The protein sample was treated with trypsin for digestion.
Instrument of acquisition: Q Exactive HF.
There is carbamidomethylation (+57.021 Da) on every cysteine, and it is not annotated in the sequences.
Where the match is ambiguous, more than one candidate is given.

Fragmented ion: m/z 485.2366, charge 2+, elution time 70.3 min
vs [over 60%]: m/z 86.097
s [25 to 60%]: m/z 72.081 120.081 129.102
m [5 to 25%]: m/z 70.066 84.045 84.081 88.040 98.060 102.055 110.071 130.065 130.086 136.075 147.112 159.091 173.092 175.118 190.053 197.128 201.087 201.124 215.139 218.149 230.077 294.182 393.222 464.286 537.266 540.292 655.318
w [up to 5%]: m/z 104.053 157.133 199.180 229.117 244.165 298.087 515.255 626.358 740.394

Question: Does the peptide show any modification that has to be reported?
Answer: No, nothing to report.

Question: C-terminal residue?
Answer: Lysine, i.e. K.

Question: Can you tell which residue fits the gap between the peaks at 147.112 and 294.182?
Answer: They sit 147.070 apart, and that matches phenylalanine (F) (residue mass 147.068).

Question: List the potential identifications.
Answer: DNFEGLFK
Match confidence: almost certain
Competing matches: none close

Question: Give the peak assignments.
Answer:
86.097	L/I immonium
120.081	F immonium
129.102	y1-H2O
84.081	K-NH3 immonium
147.112	y1
464.286	y4
102.055	E immonium
84.045	E-H2O immonium
130.086	y1-NH3
88.040	a1
294.182	y2
230.077	b2
740.394	y6

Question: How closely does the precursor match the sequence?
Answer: Taking 485.2374 as the calculated m/z, the error equals -1.8 ppm.